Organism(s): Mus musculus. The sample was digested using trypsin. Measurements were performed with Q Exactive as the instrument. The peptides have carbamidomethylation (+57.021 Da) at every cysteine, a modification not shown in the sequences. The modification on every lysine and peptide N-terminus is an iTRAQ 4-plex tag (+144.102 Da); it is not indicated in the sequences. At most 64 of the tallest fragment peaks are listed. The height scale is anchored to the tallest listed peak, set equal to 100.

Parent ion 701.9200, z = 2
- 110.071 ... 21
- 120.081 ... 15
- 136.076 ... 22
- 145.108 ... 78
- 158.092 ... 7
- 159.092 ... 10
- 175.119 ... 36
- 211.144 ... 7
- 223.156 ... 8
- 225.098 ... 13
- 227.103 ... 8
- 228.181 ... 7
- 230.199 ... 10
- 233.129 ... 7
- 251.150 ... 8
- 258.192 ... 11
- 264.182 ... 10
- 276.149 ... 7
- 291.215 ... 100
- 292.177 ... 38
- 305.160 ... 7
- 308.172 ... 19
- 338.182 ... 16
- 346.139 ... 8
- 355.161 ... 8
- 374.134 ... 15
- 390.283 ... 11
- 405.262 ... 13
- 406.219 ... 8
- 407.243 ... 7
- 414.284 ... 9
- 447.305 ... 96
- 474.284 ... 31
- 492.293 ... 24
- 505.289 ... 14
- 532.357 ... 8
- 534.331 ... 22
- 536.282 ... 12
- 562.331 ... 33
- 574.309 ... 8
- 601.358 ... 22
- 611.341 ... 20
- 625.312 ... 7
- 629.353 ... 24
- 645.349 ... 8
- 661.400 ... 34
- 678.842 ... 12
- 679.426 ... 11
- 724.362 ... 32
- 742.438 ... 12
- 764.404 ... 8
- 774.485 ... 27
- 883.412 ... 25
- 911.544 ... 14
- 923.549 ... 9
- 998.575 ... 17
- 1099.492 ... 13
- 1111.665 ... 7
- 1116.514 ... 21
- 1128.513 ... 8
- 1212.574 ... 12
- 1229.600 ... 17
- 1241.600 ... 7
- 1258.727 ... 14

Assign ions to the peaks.
mz,ion
291.215,y1 +K
390.283,y2 +V
447.305,y3 +G
562.331,y4 +D
661.400,y5 +V
774.485,y6 +L
911.544,y7 +H
998.575,y8 +S
1111.665,y9 +L
292.177,b1 +F
405.262,b2 +L
492.293,b3 +S
629.353,b4 +H
742.438,b5 +L
474.284,b3-18
611.341,b4-18
264.182,a1
601.358,a4
223.156,internal-HL-28
225.098,internal-SH
251.150,internal-HL
338.182,internal-LSH
110.071,imm. H
120.081,imm. F
145.108,tag ion

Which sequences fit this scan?
FLSHLVDGVK [0.99]

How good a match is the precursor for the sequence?
Against the calculated m/z of 701.9185, the error is +2.2 ppm.

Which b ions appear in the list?
b1, b2, b3, b4 and b5.

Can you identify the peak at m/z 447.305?
The signal at m/z 447.305 corresponds to y3, namely the last 3 residues (GVK), charge 1+.